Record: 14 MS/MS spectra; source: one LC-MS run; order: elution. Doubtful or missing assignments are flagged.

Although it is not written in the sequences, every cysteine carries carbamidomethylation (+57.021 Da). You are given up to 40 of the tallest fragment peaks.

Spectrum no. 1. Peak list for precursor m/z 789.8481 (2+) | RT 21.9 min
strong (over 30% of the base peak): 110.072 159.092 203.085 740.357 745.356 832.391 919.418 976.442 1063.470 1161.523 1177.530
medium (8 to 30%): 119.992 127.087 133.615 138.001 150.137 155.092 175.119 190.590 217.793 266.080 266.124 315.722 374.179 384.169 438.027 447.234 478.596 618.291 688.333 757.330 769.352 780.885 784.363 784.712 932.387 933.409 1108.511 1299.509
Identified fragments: y1+ +R = 175.119, y4+ +TGN = 447.234, y7+ +PGS = 688.333, y8+ +G = 745.356, y9+ +S = 832.391, y10+ +S = 919.418, y11+ +G = 976.442, y12+ +S = 1063.470, y13+ +N = 1177.530, b4-H2O+ = 384.169, W immonium = 159.092
What it could be:
1) AGSWNSGSSGPGSTGNR	very high, 99%
Precursor error: -0.1 ppm
Backbone bonds with an ion: 9 of 16

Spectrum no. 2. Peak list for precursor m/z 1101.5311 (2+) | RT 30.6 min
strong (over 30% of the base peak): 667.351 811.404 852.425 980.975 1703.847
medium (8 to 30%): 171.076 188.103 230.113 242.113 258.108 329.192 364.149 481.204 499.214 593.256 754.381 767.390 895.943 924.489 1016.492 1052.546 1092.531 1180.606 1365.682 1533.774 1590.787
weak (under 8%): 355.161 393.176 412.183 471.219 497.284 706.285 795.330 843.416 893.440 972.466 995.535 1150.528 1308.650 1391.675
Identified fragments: none
What it could be: none found

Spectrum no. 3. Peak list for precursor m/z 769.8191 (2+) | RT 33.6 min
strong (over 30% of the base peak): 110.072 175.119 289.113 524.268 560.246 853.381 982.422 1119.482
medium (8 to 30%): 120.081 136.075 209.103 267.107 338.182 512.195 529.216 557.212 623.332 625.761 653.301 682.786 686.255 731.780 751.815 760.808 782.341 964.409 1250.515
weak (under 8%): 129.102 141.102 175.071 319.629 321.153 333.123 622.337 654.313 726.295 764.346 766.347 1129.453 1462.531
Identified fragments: y1+ +R = 175.119, y2+ +Y = 338.182, y4+ +EW = 653.301, y5+ +E = 782.341, y6+ +A = 853.381, y7+ +E = 982.422, y8+ +H = 1119.482, y8++ = 560.246, y9+ +M = 1250.515, y9++ = 625.761, y10++ +N = 682.786, y11++ +S = 726.295, b2+ +SS = 175.071, b3+ +N = 289.113, b5+ +MH = 557.212, b6+ +E = 686.255, y2-NH3+ = 321.153, y7-H2O+ = 964.409, a5+ = 529.216, p-H2O++ = 760.808, internal-HE = 267.107, internal-SNM = 333.123, internal-NMHE = 512.195, H immonium = 110.072, Y immonium = 136.075
What it could be:
1) SSNMHEAEEWYR	very high, 99%
Precursor error: -1.3 ppm
Backbone bonds with an ion: 10 of 11

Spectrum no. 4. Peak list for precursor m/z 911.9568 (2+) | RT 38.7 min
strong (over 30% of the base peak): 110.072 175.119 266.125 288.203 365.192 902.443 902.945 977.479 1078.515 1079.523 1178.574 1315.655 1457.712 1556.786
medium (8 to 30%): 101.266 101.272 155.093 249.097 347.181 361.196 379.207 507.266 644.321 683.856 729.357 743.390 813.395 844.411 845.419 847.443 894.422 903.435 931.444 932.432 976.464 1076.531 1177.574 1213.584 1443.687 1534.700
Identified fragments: y1+ +R = 175.119, y2+ +L = 288.203, y7+ = 844.411, y8+ +S = 931.444, y9+ +F = 1078.515, y10+ +V = 1177.574, b2+ +HQ = 266.125, b3+ +L = 379.207, b4+ +Q = 507.266, b5+ +H = 644.321, b6+ +V = 743.390, b8+ +FS = 977.479, y6-H2O+ = 729.357, b2-NH3+ = 249.097, b3-H2O+ = 361.196, p-NH3++ = 902.443, internal-QHV = 365.192, H immonium = 110.072, y7+ isotope = 845.419, p-NH3++ isotope = 902.945, y9+ isotope = 1079.523, y10+ isotope = 1178.574
What it could be:
1) HQLQHVFSPSEQDLR via the M+2 peak	very high, 99%
Backbone bonds with an ion: 9 of 14

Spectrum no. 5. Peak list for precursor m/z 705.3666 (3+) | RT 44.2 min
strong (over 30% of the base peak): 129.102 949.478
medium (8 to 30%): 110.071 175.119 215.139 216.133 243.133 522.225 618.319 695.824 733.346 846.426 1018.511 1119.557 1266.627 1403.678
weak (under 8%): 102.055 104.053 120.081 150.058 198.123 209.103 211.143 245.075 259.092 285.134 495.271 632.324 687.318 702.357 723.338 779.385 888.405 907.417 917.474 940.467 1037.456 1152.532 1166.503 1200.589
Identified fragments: y1+ +R = 175.119, y5+ = 618.319, y6+ +D = 733.346, y7+ +I = 846.426, y8+ +A = 917.474, y9+ +T = 1018.511, y10+ +T = 1119.557, y11+ +F = 1266.627, y12+ +H = 1403.678, y12++ = 702.357, y16++ = 949.478, b2+ +SK = 216.133, y16-H2O++ = 940.467, b2-H2O+ = 198.123, internal-PL = 211.143, internal-FH = 285.134, internal-PLFH = 495.271, internal-PLFHH = 632.324, E immonium = 102.055, H immonium = 110.071, F immonium = 120.081
What it could be:
1) SKPLFHHFTTAIDTENVR via the M+1 peak	very high, 99%
Backbone bonds with an ion: 10 of 17

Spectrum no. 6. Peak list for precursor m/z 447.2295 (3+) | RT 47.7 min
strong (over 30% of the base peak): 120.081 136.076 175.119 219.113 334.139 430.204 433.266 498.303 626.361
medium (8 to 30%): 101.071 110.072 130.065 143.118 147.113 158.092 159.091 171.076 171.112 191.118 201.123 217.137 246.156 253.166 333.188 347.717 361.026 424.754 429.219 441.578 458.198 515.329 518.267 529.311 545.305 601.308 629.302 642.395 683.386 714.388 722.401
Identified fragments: y1+ +R = 175.119, y5+ = 545.305, y10++ = 601.308, y1-NH3+ = 158.092, y6-H2O+ = 626.361, H immonium = 110.072, F immonium = 120.081, W immonium = 159.091
What it could be:
1) HHSFWVGDVVR via the M+1 peak	low, 40%
2) GANRTETVTSFR via the M+1 peak	very low, 5%
The fragments do not clearly separate these candidates.

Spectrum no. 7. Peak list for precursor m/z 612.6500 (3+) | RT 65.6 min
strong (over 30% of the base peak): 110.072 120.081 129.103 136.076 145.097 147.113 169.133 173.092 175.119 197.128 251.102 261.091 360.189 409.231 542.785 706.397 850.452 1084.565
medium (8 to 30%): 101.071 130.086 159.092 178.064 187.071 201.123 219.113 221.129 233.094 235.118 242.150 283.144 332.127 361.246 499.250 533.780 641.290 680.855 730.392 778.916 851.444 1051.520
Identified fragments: y1+ +R = 175.119, y3+ +PH = 409.231, y6+ +PTV = 706.397, y8+ +GS = 850.452, y10+ +PH = 1084.565, y10++ = 542.785, y12++ +YL = 680.855, y13++ +V = 730.392, y14++ +P = 778.916, y10-H2O++ = 533.780, y15-H2O++ = 851.444, a2+ = 251.102, internal-PV-CO = 169.133, internal-PV = 197.128, internal-TV = 201.123, internal-PH = 235.118, internal-YPV = 360.189, H immonium = 110.072, Y immonium = 136.076
What it could be:
1) DYPVYLPHGSPTVPHR via the M+1 peak	very high, 99%
Backbone bonds with an ion: 8 of 15

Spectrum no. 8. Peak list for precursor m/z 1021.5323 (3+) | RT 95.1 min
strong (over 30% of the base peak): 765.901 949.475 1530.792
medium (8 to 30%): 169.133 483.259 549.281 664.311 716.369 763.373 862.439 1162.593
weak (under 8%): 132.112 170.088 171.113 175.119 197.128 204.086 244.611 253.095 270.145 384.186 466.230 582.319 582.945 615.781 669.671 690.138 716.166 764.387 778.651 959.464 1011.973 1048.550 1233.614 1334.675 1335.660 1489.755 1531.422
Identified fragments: none
What it could be: no reliable match

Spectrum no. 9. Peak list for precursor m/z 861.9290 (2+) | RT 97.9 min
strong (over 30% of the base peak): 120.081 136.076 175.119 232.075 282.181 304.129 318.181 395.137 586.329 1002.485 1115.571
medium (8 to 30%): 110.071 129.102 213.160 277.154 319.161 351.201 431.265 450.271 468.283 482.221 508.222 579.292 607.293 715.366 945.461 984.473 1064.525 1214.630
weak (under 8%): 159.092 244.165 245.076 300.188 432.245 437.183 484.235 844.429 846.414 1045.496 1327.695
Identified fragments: y1+ +R = 175.119, y6+ = 586.329, y7+ +E = 715.366, y9+ +TE = 945.461, y10+ +G = 1002.485, y11+ +L = 1115.571, y12+ +V = 1214.630, b2+ +AC = 232.075, b3+ +Y = 395.137, b4+ +L = 508.222, b5+ +V = 607.293, y10-H2O+ = 984.473, a5+ = 579.292, internal-LV = 213.160, internal-YL = 277.154, internal-CYL = 437.183, Y immonium = 136.076
What it could be:
1) ACYLVLGTEEPGTGVR via the M+1 peak	very high, 99%
Backbone bonds with an ion: 9 of 15

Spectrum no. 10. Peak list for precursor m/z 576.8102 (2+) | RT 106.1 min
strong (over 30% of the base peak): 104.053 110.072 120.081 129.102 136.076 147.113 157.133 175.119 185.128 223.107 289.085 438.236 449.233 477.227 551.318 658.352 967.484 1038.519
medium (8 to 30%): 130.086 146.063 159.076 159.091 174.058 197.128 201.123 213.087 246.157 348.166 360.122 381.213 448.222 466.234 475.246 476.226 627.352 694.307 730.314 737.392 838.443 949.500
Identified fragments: y1+ +K = 147.113, y3+ +SF = 381.213, y4+ +G = 438.236, y5+ +L = 551.318, y6+ +W = 737.392, y7+ +T = 838.443, y8+ +E = 967.484, y9+ +A = 1038.519, b2+ +IA = 185.128, y1-H2O+ = 129.102, y1-NH3+ = 130.086, y8-H2O++ = 475.246, a2+ = 157.133, F immonium = 120.081, W immonium = 159.091
What it could be:
1) IAETWLGSFK via the M+1 peak	very high, 99%
Backbone bonds with an ion: 8 of 9

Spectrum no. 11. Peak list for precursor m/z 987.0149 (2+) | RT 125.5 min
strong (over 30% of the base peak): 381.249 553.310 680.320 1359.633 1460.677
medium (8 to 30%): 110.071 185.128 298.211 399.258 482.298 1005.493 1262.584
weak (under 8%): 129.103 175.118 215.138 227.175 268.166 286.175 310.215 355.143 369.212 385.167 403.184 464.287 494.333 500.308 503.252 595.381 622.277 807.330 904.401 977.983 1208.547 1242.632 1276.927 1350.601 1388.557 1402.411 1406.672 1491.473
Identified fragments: y1+ +R = 175.118, y5+ = 553.310, y9+ = 1005.493, y9++ = 503.252, y11+ +PC = 1262.584, y12+ +P = 1359.633, y12++ = 680.320, y13+ +T = 1460.677, b2+ +AL = 185.128, b3+ +L = 298.211, b4+ +T = 399.258, b4-H2O+ = 381.249, b5-H2O+ = 494.333, b6-H2O+ = 595.381, internal-LT = 215.138, internal-LL = 227.175, internal-PPC = 355.143
What it could be:
1) ALLTITPPCPPEEPPPSR via the M+1 peak	very high, 99%
Backbone bonds with an ion: 9 of 17

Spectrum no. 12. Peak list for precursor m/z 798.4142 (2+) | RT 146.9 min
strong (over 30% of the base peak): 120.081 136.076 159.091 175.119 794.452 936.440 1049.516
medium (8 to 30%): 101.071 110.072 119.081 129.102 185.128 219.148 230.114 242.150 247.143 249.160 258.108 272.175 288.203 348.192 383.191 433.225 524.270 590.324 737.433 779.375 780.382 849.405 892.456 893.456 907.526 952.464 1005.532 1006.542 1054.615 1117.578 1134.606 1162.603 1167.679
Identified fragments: y1+ +R = 175.119, y5+ = 590.324, y8+ +GSD = 849.405, y9+ +S = 936.440, y10+ +L = 1049.516, y11+ +L = 1162.603, b2+ +VF = 247.143, b3+ +W = 433.225, a2+ = 219.148, Q immonium = 101.071, F immonium = 120.081, W immonium = 159.091
What it could be:
1) VFWLLSGSDSQVTR via the M+1 peak	very high, 99%
Backbone bonds with an ion: 7 of 13

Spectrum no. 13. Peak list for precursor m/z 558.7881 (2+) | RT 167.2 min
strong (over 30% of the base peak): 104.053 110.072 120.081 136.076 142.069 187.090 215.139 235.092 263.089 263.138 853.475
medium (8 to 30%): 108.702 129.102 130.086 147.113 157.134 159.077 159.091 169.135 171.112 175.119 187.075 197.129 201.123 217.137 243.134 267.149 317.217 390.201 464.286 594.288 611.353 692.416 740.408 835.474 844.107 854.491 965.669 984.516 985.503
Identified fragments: y1+ +K = 147.113, y3+ +GI = 317.217, y4+ +F = 464.286, y5+ +F = 611.353, y6+ +E = 740.408, y7+ +L = 853.475, y8+ +M = 984.516, b2+ +MM = 263.089, y1-H2O+ = 129.102, y1-NH3+ = 130.086, y7-H2O+ = 835.474, a2+ = 235.092, internal-GI = 171.112, internal-LE-CO = 215.139, internal-LE = 243.134, internal-LEF = 390.201, M immonium = 104.053, F immonium = 120.081
What it could be:
1) MMLEFFGIK via the M+1 peak	very high, 99%
Backbone bonds with an ion: 7 of 8

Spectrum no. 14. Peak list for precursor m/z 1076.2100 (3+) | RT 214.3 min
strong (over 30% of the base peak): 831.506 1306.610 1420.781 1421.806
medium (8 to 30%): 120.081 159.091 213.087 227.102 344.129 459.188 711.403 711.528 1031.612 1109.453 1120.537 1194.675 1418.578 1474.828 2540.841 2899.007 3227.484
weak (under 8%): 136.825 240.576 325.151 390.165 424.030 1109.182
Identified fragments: y7+ = 831.506, y9+ +SL = 1031.612, y10+ +Y = 1194.675, y12+ +PE = 1420.781, b9+ = 1120.537, b10+ +W = 1306.610, internal-PD = 213.087, internal-PE = 227.102, internal-PEY = 390.165, F immonium = 120.081, W immonium = 159.091
What it could be:
1) VVTQYHYTQWPDMGVPEYSLPVLTFVR via the M+1 peak	low, 60%

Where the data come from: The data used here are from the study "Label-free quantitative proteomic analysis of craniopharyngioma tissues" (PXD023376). Sample source (organism): Homo sapiens. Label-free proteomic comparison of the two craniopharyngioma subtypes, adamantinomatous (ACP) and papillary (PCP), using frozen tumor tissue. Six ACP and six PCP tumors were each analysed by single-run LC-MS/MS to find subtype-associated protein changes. Frozen tumor tissue digested with trypsin; label-free nanoLC-MS/MS on Ultimate 3000 RSLC with EASY-Spray C18 50 cm column coupled to Q Exactive Plus, data-dependent top-15 HCD acquisition. Experimental condition: material: tumor tissue; clinical group: adamantinomatous craniopharyngioma. Digest: trypsin. Fragmentation by HCD; spectra measured on Q Exactive Plus.